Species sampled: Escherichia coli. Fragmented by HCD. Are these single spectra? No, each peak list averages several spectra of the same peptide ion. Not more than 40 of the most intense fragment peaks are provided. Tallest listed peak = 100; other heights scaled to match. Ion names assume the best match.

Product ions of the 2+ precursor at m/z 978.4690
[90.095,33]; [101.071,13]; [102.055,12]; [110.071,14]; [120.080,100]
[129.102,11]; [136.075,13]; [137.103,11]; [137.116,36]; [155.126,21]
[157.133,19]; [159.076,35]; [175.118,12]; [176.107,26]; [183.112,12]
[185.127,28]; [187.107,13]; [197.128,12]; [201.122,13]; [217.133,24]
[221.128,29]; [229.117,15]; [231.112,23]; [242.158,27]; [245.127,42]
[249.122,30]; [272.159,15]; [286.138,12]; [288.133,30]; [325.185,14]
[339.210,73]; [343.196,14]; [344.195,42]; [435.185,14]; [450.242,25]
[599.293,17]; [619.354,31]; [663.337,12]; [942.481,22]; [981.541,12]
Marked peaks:
- 102.055: imm E
- 120.080: imm F
- 221.128: a2
- 231.112: b2-H2O
- 249.122: b2
- 272.159: internal-LTG
- 286.138: internal-GEV
- 288.133: b3-H2O
- 344.195: internal-PFV
- 435.185: b4
Call: FTGEVSLTGQ[+0.9840]PFVMEPSK[+0.9840], probability 60%; alternatively none of these, probability 40%